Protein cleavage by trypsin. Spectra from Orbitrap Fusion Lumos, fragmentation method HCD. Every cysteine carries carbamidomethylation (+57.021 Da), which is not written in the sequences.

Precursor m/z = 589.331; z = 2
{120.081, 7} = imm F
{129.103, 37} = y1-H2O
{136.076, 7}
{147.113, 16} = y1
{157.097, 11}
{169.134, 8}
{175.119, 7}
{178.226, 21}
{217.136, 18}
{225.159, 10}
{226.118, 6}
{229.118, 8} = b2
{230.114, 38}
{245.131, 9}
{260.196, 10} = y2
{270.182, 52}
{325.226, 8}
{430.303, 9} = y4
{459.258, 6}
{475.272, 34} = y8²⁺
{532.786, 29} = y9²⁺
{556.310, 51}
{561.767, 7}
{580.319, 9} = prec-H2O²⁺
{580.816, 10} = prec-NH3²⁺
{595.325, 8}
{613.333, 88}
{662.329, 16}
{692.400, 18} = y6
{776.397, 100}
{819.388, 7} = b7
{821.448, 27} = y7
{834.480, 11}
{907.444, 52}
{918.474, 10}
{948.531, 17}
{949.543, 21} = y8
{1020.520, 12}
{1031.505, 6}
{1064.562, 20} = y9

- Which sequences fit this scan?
  1) IDKEFDAVLK (near certain)

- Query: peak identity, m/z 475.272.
  m/z: 475.272 | Ion: y8²⁺ | Description: the last 8 residues (KEFDAVLK), charge 2+

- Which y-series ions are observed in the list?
  y1, y2, y4, y6, y7, y8 and y9.